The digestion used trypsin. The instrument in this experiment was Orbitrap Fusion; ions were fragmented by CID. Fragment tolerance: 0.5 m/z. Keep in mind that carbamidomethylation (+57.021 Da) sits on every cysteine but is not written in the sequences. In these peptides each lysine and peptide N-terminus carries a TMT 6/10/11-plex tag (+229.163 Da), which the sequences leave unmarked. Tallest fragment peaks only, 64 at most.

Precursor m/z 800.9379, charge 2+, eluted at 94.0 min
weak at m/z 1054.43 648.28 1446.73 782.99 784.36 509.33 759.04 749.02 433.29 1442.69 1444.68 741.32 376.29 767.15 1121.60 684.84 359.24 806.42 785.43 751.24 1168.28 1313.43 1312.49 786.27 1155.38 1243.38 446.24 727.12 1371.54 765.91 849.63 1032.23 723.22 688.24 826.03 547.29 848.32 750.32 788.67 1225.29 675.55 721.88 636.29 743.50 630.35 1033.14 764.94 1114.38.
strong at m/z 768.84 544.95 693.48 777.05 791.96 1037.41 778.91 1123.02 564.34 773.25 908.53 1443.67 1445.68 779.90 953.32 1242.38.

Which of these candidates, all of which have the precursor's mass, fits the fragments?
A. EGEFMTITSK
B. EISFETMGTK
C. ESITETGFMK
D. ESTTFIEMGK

It's D: ESTTFIEMGK.

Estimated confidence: 0.99
Fragment matches: 693.48 y_4 | 791.96 parent-H2O 2+ | 1037.41 b_7 | 564.34 y_3 | 908.53 b_6 | 953.32 y_6 | 1242.38 y_9 | 1054.43 y_7 | 648.28 b_4 | 433.29 y_2 | 376.29 y_1 | 359.24 b_1 | 806.42 y_5 | 1155.38 y_8 | 1243.38 y_9 isotope | 446.24 b_2 | 547.29 b_3 | 630.35 b_4-H2O